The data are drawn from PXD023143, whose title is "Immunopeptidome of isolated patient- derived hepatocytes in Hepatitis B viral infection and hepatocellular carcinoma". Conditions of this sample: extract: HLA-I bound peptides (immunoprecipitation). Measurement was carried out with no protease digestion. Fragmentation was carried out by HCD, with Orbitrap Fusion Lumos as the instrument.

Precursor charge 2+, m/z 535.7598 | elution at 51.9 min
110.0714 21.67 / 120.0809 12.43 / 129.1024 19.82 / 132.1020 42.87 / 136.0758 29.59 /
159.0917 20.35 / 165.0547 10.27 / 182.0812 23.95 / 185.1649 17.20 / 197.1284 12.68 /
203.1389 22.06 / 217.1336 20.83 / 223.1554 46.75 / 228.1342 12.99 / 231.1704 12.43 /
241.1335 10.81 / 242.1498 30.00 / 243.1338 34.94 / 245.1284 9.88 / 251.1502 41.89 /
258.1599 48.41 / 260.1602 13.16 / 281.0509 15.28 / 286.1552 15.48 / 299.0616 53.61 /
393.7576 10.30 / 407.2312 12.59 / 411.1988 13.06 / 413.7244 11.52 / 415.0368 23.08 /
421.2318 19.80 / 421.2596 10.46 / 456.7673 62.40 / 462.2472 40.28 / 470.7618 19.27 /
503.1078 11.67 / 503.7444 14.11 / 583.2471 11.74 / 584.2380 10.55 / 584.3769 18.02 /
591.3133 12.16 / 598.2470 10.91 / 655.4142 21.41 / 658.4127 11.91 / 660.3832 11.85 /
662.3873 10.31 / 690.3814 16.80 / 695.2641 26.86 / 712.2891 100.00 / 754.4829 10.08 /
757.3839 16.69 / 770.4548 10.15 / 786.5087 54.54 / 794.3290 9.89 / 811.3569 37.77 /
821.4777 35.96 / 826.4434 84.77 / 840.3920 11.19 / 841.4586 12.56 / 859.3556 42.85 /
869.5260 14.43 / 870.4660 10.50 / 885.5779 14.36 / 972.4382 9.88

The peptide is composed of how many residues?
Number of residues: 10.

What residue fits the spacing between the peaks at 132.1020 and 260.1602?
The interval measures 128.0582 and matches glutamine (Q), residue mass 128.0586.

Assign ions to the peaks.
b7 712.2891
y1 132.1020
b8 811.3569
y2-17 243.1338
y2-18 242.1498
b7-17 695.2641
y2 260.1602
b4 411.1988
b6 583.2471
b8-17 794.3290

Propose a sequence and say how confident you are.
NPAQDGEVQL
Conf.: 0.99
Probable co-eluting peptide: WVKEKVVAL/2 at m/z 536.33, with y2 203.1389, b2 286.1552, y6 658.4127, b6 770.4548, y7 786.5087, b7 869.5260, y8 885.5779